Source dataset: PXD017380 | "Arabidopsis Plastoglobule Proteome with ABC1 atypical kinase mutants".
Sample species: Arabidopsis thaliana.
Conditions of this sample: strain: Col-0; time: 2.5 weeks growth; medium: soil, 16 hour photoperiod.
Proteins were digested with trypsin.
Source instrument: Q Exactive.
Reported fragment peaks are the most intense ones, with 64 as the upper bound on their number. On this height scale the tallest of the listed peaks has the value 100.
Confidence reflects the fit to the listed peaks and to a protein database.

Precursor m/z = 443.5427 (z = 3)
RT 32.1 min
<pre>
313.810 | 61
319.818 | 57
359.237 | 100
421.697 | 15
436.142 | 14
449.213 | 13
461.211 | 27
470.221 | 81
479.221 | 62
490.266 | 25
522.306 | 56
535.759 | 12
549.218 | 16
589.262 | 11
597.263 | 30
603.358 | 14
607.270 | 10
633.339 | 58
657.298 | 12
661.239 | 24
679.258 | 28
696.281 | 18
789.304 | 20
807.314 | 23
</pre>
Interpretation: EEIPADQYALR + an aluminium ion in place of three protons (+23.958 Da) (site open), fairly high
Precursor neutral mass: 1327.606 Da
Ions assigned: 319.818 (y8^3+); 359.237 (y3); 421.697 (y7-18^2+); 436.142 (internal PAD(al)Q); 470.221 (y8-18^2+); 479.221 (y8^2+); 522.306 (y4); 535.759 (y9^2+); 633.339 (y5-17); 661.239 (b6-18); 679.258 (b6); 789.304 (b7-18); 807.314 (b7)